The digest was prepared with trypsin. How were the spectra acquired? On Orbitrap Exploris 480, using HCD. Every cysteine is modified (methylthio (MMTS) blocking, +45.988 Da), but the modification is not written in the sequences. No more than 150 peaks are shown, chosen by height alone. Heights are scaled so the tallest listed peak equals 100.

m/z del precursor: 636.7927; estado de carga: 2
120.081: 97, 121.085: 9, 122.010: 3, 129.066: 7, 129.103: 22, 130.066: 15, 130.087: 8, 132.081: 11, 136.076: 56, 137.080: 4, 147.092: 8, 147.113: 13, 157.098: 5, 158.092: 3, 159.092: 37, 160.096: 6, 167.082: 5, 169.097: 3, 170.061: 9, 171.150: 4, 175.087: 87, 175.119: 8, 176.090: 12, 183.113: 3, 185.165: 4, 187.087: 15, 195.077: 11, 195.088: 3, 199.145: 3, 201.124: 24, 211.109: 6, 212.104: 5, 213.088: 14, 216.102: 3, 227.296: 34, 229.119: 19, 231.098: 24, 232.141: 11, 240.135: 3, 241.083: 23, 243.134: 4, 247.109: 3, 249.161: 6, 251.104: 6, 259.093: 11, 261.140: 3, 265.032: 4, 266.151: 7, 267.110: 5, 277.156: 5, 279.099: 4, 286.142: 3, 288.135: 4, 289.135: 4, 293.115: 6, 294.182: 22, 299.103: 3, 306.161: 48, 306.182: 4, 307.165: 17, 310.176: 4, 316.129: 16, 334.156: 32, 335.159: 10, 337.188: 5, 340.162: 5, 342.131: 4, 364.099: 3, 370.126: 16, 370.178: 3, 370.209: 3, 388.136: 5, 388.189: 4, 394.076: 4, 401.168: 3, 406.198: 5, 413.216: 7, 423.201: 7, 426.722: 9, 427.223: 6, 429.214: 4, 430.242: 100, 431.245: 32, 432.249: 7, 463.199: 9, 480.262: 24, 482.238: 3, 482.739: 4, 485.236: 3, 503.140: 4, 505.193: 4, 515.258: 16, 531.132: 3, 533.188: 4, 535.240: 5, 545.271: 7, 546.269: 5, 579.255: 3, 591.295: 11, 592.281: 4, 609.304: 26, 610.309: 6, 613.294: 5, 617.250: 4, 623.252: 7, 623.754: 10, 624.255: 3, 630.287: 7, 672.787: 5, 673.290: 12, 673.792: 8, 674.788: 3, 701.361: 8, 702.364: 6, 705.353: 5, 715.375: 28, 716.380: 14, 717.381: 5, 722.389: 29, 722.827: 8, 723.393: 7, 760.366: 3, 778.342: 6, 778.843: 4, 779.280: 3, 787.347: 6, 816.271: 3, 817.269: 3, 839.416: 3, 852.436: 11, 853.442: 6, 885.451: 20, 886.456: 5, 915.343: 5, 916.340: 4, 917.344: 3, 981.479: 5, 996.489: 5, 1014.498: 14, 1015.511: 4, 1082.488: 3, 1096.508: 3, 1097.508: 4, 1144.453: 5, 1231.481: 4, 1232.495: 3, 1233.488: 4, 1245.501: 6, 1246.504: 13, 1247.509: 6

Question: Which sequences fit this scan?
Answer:
* EEEYIEWFK: 0.99

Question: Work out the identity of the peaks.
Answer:
120.081: F immonium
121.085: F immonium iso1
129.103: y1-H2O
130.087: y1-NH3
136.076: Y immonium
137.080: Y immonium iso1
147.113: y1
159.092: W immonium
160.096: W immonium iso1
231.098: a2
241.083: b2-H2O
259.093: b2
277.156: y2-NH3
294.182: y2
370.126: b3-H2O
388.136: b3
388.189: internal EYI-H2O
406.198: internal EYI
429.214: internal IEW
463.199: internal EWF
480.262: y3
533.188: b4-H2O
535.240: internal EEYI
591.295: y4-H2O
592.281: y4-NH3
609.304: y4
610.309: y4 iso1
722.389: y5
723.393: y5 iso1
885.451: y6
886.456: y6 iso1
996.489: y7-H2O
1014.498: y7